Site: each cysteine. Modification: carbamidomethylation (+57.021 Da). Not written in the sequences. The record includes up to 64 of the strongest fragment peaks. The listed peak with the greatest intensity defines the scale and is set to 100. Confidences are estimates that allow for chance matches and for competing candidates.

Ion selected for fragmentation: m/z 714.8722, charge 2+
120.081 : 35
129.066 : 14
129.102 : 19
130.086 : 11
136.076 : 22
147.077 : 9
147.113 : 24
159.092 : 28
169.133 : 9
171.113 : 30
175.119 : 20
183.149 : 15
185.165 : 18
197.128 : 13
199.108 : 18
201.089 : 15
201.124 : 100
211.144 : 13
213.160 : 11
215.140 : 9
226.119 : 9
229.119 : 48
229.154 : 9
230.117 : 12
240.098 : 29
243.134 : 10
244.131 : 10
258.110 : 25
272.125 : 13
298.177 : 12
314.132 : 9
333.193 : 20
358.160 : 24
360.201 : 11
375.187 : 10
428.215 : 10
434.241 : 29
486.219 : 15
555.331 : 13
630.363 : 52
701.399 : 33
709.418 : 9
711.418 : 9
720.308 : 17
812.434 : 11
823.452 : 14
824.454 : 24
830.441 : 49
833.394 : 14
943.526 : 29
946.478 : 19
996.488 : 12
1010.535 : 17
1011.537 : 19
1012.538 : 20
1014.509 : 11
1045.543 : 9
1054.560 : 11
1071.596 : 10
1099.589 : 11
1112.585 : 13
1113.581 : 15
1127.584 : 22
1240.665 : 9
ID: no confident match
Neutral mass: 1427.730 Da

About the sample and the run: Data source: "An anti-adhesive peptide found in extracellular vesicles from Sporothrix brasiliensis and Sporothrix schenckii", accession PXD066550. Sample organism: Sporothrix sp. enzyme=trypsin. Setup: Orbitrap Exploris 480, HCD.